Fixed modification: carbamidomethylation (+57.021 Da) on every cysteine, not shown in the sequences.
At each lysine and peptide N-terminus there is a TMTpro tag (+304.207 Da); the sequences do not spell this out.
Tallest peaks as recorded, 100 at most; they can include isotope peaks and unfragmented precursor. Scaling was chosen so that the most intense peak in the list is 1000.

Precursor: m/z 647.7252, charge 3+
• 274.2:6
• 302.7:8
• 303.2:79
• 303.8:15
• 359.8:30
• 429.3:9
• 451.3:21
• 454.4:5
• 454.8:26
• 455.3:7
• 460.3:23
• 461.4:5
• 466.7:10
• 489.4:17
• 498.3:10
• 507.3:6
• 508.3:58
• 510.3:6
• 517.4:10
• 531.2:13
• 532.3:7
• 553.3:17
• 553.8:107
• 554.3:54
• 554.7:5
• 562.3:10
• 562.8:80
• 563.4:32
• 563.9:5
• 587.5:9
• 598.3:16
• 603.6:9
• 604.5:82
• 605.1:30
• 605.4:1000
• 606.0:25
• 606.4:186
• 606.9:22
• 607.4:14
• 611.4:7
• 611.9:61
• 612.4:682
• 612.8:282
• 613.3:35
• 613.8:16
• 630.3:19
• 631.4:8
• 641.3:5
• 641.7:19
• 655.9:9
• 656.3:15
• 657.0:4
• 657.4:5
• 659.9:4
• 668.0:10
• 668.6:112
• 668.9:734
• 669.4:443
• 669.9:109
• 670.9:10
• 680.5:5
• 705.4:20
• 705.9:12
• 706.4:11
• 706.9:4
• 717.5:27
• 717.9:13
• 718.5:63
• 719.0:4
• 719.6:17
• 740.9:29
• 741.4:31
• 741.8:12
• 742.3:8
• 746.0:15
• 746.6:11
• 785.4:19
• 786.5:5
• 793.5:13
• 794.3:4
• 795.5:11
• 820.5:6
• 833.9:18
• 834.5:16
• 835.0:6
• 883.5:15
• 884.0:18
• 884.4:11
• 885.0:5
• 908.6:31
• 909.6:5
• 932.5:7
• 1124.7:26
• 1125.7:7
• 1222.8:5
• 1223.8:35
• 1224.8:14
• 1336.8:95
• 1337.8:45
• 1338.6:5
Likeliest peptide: VLYDISEVLPGK
Est. probability: 0.99
Alternative assignments: none found
Elemental formula: C78[13C]14H151N15[15N]4O25; Monoisotopic mass: 1940.1480 Da; Intensity explained: 59%; Bond coverage: 6 of 11; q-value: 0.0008; Neutral mass: 1940.154 Da; Order taken from the database: V1-I5, S6-E7
Ion assignments: 303.2 y3++; 359.8 y4++; 451.3 y1+; 454.8 b5++; 508.3 y2+; 553.8 b7-H2O++; 562.8 b7++; 605.4 y3+; 612.4 b8++; 668.9 b9++; 717.5 b10++; 718.5 y4+; 908.6 b5+; 909.6 b5+ 13C; 1124.7 b7+; 1125.7 b7+ 13C; 1223.8 b8+; 1224.8 b8+ 13C; 1336.8 b9+; 1337.8 b9+ 13C

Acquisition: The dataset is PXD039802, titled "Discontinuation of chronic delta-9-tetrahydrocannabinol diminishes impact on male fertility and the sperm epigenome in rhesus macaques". The origin of the sample is Macaca mulatta. Experimental condition: run type: fraction series; material: seminal fluid; mixed conditions: pre-THC, moderate THC, heavy THC and post-discontinuation samples plus pooled reference. Protein cleavage by trypsin. Source instrument: Orbitrap Fusion. Fragments were measured at unit resolution, so match them within 0.5 m/z.